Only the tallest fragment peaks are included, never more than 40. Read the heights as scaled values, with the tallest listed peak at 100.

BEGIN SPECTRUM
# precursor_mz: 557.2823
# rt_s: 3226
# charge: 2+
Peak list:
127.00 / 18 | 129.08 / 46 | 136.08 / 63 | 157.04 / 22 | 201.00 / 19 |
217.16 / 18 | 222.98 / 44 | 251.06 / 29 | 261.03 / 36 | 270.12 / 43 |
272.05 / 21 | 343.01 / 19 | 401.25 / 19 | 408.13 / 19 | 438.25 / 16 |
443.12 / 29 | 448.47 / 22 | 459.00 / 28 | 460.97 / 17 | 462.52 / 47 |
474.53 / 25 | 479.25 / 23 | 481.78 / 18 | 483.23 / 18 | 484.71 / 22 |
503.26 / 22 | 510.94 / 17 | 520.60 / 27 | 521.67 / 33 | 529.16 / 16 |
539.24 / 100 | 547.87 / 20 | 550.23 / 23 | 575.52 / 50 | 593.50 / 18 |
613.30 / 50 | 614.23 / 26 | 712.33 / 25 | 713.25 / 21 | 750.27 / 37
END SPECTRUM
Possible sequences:
- YSIAEAAFNK	99%
Modified residues: none | Calculated monoisotopic mass: 1112.5502 Da | Precursor mass error: -0.2 ppm | Protein match: Maltose/maltodextrin-binding periplasmic protein (malE, P0AEX9) | Precursor neutral mass: 1112.550 Da | Residues the ladder does not order: Y1-S2, A4-E5, N9-K10
Assigned peaks: 129.08 (y1-H2O+), 222.98 (a2+), 251.06 (b2+), 261.03 (y2+), 408.13 (y3+), 479.25 (y4+), 550.23 (y5+), 750.27 (y7+)

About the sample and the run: The sample was sourced from Arabidopsis thaliana. Sample details: material: inflorescence. Digestion: trypsin. Acquisition details: instrument Orbitrap Fusion, fragmentation HCD. Fragment tolerance: 0.5 m/z.